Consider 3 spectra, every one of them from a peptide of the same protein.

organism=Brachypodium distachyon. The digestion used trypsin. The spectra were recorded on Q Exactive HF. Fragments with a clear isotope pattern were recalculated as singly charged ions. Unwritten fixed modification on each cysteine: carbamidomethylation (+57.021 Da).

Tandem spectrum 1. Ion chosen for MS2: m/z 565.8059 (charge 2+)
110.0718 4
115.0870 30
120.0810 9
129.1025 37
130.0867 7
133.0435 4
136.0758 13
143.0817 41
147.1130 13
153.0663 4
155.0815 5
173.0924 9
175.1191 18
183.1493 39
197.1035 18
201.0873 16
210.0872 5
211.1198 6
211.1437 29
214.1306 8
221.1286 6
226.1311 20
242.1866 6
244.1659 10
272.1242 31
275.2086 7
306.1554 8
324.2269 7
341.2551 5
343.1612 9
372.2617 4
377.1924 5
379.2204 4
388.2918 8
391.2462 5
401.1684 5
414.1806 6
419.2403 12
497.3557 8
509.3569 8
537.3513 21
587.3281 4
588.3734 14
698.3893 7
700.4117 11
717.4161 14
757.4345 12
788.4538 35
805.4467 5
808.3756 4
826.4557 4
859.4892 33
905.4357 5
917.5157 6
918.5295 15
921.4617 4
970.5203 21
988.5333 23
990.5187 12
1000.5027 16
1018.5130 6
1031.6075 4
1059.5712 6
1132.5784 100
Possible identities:
  AAEAAEAELKK (confidence 99%)
Interpreted peaks: 143.0817 is b(2), 129.1025 is y(1)-18, 788.4538 is y(7), 859.4892 is y(8), 272.1242 is b(3), 115.0870 is a(2), 988.5333 is y(9), 970.5203 is y(9)-18, 717.4161 is y(6), 588.3734 is y(5), 147.1130 is y(1), 343.1612 is b(4), 388.2918 is y(3), 275.2086 is y(2), 130.0867 is y(1)-17, 1059.5712 is y(10), 401.1684 is int. EAAE

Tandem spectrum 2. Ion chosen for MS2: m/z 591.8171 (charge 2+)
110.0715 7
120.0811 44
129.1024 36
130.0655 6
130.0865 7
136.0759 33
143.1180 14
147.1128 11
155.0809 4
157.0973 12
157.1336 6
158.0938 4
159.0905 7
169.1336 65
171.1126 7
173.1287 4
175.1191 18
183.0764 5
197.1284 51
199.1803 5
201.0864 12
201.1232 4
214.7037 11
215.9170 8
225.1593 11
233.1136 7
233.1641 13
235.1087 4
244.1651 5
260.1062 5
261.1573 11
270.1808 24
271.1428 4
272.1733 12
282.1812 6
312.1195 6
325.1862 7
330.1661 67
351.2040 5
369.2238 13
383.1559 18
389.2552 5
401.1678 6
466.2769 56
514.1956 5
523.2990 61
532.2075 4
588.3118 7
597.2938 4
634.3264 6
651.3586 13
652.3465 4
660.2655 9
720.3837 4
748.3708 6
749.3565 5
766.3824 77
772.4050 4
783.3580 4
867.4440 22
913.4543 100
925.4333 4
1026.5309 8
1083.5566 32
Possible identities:
  VGIFS(fo)QGPPPR (confidence 90%)
Interpreted peaks: 913.4543 is y(8), 766.3824 is y(7), 523.2990 is y(5), 466.2769 is y(4), 120.0811 is imm F, 129.1024 is a(2), 1083.5566 is y(10), 270.1808 is b(3), 175.1191 is y(1), 143.1180 is int. GI-28, 651.3586 is y(6), 369.2238 is y(3), 233.1641 is int. IF-28, 157.0973 is b(2), 272.1733 is y(2), 261.1573 is int. IF, 1026.5309 is y(9), 171.1126 is int. GI, 634.3264 is y(6)-17, 748.3708 is y(7)-18, 749.3565 is y(7)-17, 158.0938 is y(1)-17, 155.0809 is int. GP

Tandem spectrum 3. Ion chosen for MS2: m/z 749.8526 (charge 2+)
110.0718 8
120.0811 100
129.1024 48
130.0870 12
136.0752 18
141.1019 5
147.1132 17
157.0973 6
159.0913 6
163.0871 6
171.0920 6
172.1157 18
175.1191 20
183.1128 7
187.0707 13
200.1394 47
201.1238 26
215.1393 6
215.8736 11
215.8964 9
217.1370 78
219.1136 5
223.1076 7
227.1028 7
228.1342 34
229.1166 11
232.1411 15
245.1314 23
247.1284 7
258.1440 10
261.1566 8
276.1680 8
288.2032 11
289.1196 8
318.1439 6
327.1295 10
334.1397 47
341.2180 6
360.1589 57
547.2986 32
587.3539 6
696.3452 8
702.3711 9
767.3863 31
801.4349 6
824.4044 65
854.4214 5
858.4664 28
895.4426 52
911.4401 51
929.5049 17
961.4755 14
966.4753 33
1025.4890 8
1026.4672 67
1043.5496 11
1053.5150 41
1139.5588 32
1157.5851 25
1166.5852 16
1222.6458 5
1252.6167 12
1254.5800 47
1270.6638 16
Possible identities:
  MIDIN(deam)GSACFLTR (confidence 99%)
Interpreted peaks: 120.0811 is imm F, 217.1370 is a(2), 1026.4672 is y(9), 360.1589 is b(3), 911.4401 is y(8), 1254.5800 is y(11), 1139.5588 is y(10), 767.3863 is y(6), 245.1314 is b(2), 175.1191 is y(1), 276.1680 is y(2), 696.3452 is y(5), 854.4214 is y(7)

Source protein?
Aminomethyltransferase (LOC100824957, I1J202).

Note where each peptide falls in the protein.
AAEAAEAELKK (29-39), MIDINGSACFLTR (214-226), VGIFSQGPPPR (327-337).

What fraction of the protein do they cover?
35 of 411 residues (9%).